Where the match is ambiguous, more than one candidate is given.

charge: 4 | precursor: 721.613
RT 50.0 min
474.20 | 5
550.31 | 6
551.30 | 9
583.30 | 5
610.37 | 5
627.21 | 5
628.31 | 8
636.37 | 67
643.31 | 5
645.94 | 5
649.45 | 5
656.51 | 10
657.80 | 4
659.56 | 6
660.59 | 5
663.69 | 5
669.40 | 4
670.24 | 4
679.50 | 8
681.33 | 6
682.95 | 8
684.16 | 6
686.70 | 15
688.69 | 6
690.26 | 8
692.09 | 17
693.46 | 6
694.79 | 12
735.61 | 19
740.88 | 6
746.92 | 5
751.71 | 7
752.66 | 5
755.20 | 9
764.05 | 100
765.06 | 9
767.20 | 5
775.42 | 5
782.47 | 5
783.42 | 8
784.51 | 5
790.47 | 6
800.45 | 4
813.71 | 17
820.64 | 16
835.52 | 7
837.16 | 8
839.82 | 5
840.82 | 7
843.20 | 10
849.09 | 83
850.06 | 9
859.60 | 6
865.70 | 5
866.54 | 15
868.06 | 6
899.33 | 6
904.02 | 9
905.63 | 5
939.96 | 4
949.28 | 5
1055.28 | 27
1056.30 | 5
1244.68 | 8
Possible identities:
- SSLSASLEPDSLGLGSANSSQDSLHKAPK [0.99]
Elemental formula: C120H199N35O47
Theoretical neutral mass: 2882.4258 Da
Intensity explained: 49%
Backbone bonds with an ion: 13 of 28
Observed mass: 2882.423 Da
Order not fixed by the main ion series: S6-E8, P9-S11, N18-S23, L24-K29
Fragment matches: 628.31 (b7-H2O), 656.51 (y12++), 692.09 (y13++), 693.46 (y6), 735.61 (y14++), 764.05 (y15++), 775.42 (b8), 813.71 (y24+++), 820.64 (y16++), 837.16 (y25+++), 849.09 (y17++), 866.54 (y26+++), 904.02 (y27+++), 905.63 (y18++), 1055.28 (y21++), 1244.68 (b13)

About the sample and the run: The study's record names Mus musculus and Rattus norvegicus. Digestion: trypsin. Low-resolution MS/MS; allow 0.5 m/z on fragment masses.